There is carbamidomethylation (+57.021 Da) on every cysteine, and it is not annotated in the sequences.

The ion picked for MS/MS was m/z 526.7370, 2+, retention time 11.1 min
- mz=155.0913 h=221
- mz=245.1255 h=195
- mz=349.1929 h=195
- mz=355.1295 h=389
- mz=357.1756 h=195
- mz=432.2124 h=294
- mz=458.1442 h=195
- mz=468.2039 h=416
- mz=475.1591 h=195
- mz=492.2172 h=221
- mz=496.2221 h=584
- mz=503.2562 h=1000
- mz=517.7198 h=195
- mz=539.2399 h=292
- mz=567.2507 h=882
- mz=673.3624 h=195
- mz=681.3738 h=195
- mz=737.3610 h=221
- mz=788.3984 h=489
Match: EADGLAM[Oxidation]SSR [90%]
Modified residues: oxidation on M7 | Calculated monoisotopic mass: 1051.4604 Da | Mass error: -0.9 ppm | Share of listed intensity explained: 67% | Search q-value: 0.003 | Neutral mass: 1051.459 Da
Peak labels: y2-NH3+ 245.1255 | b4-H2O+ 355.1295 | internal ADGL 357.1756 | b5-H2O+ 468.2039 | y4+ 496.2221 | y5-CH4SO+ 503.2562 | b6-H2O+ 539.2399 | y5+ 567.2507 | y7-CH4SO+ 673.3624 | y7+ 737.3610

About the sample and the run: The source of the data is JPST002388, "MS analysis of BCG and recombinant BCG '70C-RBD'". The study checks expression of a recombinant fusion protein (MPB70 C-terminal region with the SARS-CoV-2 spike receptor-binding domain) in Mycobacterium bovis BCG. Culture filtrate and cell lysate of parental BCG and recombinant BCG 70C-RBD were separated by SDS-PAGE, and bands near 40 and 60 kDa were analysed by LC-MS/MS. Recorded for this sample: organism: Mycobacterium bovis BCG; medium: Sauton medium; extract: SDS-PAGE gel band, in-gel trypsin digest. Peptides were generated by digestion with trypsin. Measurements were performed with TripleTOF 5600 as the instrument.